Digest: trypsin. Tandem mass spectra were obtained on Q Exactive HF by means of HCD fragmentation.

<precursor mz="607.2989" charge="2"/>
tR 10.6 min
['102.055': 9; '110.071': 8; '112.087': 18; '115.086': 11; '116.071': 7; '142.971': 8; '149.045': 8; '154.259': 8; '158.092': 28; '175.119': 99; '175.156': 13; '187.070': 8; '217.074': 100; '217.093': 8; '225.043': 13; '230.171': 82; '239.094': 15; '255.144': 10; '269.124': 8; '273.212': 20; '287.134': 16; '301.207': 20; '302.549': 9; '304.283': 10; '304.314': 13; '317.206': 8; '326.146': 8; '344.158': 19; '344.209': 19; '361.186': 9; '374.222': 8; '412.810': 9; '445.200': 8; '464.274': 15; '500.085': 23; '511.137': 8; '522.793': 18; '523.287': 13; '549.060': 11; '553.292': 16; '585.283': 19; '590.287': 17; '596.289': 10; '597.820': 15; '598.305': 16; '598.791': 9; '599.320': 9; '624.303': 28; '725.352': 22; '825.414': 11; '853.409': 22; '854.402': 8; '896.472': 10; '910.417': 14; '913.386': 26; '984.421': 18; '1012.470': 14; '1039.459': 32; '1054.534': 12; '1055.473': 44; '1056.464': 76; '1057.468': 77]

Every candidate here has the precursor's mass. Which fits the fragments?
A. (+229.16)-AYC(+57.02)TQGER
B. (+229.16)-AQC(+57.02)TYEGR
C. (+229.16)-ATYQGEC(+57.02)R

Best fit: A

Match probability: 99%
Interpreted peaks: [(102.055, "imm(E)"), (112.087, "imm(R-NH3)"), (158.092, "y1-NH3"), (175.119, "y1"), (230.171, "cleaved tag"), (273.212, "a1"), (287.134, "y2-NH3"), (301.207, "b1"), (344.158, "y3-NH3"), (361.186, "y3"), (464.274, "b2"), (590.287, "y5"), (598.791, "p-NH3 2+"), (624.303, "b3"), (725.352, "b4"), (825.414, "a5"), (853.409, "b5"), (910.417, "b6"), (913.386, "y7"), (1039.459, "b7")]